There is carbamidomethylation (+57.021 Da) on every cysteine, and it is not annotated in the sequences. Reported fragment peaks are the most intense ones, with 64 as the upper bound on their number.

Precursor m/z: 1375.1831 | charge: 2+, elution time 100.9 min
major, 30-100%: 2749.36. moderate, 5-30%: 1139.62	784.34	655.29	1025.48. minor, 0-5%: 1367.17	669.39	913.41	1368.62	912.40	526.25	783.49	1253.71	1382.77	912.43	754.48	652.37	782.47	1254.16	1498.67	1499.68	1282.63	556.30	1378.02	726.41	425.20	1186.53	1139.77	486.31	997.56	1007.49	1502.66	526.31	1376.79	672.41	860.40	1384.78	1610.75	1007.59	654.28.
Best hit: VSNIAAILDELLEEDVIQEETYDK
How sure: 90%
Formula: C120H193N27O46; Monoisotopic mass: 2748.3593 Da; Explained intensity: 79%; Cleavages seen: 11 of 23; Measured neutral mass: 2748.352 Da
Fragment annotation:
- y3, 425.20
- y4, 526.25
- b6, 556.30
- b7-NH3, 652.37
- y5, 655.29
- b7, 669.39
- a8, 754.48
- b8, 782.47
- y6, 784.34
- y7, 912.40
- y7 isotope, 913.41
- y8, 1025.48
- b11, 1139.62
- y11, 1368.62
- y13, 1610.75
- prec, 2749.36

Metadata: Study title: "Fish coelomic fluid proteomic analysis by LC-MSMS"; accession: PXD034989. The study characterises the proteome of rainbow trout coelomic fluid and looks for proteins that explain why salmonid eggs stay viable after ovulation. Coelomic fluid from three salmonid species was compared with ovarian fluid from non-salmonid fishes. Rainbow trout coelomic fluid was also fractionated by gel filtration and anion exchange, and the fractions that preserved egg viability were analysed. Protease for the digest: trypsin. Data acquired on timsTOF Pro.